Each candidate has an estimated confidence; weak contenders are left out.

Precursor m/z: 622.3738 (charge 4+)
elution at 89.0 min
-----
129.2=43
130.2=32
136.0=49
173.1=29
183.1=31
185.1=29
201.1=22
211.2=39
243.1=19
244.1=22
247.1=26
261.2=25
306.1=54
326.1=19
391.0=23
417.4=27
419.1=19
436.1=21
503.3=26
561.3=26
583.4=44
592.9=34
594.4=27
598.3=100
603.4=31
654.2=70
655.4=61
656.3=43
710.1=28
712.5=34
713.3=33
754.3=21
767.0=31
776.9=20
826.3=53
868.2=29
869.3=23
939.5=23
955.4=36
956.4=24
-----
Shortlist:
1) IPILQTNKGPSLVGISTIASHLVK [90%]
Modified residues: none
Elemental formula: C113H196N30O32
Monoisotopic mass: 2485.4632 Da
Precursor mass error: +1.2 ppm
Explained intensity: 30%
Cleavages seen: 6 of 23
Interpreted peaks: y6+ 654.2, b3-H2O+ 306.1, y5+ 583.4, b2+ 211.2, y9+ 955.4, y14++ 712.5, a2+ 183.1, y8+ 868.2, b14++ or b21+++ 710.1, y9+ iso1 956.4, b4-H2O+ 419.1

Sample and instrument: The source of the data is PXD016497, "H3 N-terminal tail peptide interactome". Biological source: Xenopus laevis. Recorded for this sample: material: egg extract; extract: biotinylated H3.3 N-terminal tail peptide pull-down, streptavidin beads. The proteins had been digested by trypsin. Tandem mass spectra were obtained on Orbitrap Fusion by means of HCD fragmentation. Fragment tolerance: 0.5 m/z.